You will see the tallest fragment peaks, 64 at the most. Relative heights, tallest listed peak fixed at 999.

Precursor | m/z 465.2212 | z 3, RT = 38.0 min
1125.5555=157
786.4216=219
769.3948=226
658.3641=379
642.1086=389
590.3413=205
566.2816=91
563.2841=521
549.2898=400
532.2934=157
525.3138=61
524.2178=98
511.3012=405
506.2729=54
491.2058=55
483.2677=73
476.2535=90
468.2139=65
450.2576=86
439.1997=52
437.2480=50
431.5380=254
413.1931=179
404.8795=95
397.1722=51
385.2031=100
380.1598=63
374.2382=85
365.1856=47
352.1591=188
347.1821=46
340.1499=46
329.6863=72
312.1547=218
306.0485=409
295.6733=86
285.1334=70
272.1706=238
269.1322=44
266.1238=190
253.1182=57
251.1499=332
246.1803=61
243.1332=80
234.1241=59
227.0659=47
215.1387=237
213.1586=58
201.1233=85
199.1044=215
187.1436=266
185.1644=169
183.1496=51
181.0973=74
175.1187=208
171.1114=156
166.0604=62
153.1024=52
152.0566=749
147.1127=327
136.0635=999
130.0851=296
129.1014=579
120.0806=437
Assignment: TPS(ph)EIQFHQVK (0.90); alternatively T(ph)PSEIQFHQVK (0.05)
The peaks do not settle the modification site.
Chemical formula: C59H93N16O21P
Calculated mass: 1392.6439 Da
Error: -1.5 ppm
Share of listed intensity explained: 38%
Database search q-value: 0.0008
From protein: Mitogen-activated protein kinase kinase kinase kinase 2 (MAP4K2, Q12851)
Residues: 326-336
Organism: Homo sapiens
Neutral mass: 1392.642 Da
Residues the ladder does not order: S3-E4
Annotated peaks, taking the likeliest candidate: y1-H2O (129.1014), Imm-F (120.0806), y4 (511.3012), y9-H3PO4^2+ (549.2898), y5 (658.3641), y1 (147.1127), y1-NH3 (130.0851), y10^3+ (431.5380), y6-NH3 (769.3948), y6 (786.4216), b2 (199.1044), int(QFH) (413.1931), a2 (171.1114), y6-NH3^2+ (385.2031), y7^2+ (450.2576), y3 (374.2382), b2-H2O (181.0973), y5^2+ (329.6863), y2 (246.1803), b4-H3PO4 (397.1722)

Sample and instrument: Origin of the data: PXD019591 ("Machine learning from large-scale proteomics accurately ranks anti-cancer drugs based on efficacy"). The sample was prepared from Homo sapiens. The sample: material: cancer cell line. enzyme=trypsin. For these measurements the instrument was Q Exactive Plus.